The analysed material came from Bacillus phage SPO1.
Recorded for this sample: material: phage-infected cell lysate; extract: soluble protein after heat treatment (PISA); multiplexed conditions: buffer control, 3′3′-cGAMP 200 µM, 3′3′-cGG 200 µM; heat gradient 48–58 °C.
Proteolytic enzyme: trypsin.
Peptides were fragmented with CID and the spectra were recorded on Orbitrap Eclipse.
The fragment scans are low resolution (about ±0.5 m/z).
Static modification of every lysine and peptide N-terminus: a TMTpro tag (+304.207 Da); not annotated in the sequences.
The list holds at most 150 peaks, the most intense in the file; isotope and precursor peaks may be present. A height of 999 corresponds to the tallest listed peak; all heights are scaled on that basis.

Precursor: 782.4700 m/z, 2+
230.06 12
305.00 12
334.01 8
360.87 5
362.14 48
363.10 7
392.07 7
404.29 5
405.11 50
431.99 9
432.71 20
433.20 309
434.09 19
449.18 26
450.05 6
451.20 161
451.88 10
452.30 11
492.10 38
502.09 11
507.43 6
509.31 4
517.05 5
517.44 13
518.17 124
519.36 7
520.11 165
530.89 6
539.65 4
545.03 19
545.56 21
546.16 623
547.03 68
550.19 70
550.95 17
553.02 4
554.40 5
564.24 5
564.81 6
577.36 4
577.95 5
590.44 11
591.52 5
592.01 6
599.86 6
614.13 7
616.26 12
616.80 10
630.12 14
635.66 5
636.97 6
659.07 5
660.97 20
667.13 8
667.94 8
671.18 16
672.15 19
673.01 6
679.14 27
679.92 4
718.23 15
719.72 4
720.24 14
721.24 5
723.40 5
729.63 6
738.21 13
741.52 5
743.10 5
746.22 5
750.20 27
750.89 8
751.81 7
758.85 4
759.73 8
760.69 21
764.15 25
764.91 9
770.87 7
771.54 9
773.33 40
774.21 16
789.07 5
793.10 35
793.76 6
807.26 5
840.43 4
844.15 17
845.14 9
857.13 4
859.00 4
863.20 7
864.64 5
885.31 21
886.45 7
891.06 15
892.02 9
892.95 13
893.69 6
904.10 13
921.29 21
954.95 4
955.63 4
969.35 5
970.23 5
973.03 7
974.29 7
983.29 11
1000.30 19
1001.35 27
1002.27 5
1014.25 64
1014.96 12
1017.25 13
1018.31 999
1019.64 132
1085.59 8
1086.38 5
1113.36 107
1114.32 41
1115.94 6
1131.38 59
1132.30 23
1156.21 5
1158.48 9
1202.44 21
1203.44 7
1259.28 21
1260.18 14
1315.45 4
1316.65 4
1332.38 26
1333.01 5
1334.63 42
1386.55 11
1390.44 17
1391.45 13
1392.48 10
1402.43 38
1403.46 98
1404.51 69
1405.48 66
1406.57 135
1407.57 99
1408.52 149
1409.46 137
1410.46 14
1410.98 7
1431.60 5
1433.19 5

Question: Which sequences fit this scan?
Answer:
1) GAIPQNEVK (confidence 99%)

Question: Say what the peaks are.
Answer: y1 at 451.20, y2 at 550.19, y3 at 679.14, y4 at 793.10, y5 at 921.29, y6 at 1018.31, y7 at 1131.38, y8 at 1202.44, b1 at 362.14, b3 at 546.16, b6 at 885.31, b7 at 1014.25, b8 at 1113.36, y6-NH3 at 1001.35, a2 at 405.11, a3 at 518.17, b2 or y1-H2O at 433.20, parent-H2O^2 at 773.33, b1 13C at 363.10, b3 13C at 547.03, b6 13C at 886.45, y6-NH3 13C at 1002.27, b8 13C at 1114.32, y7 13C at 1132.30, y8 13C at 1203.44

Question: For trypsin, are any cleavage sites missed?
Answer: No site was missed.

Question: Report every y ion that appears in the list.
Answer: y1, y2, y3, y4, y5, y6, y7 and y8.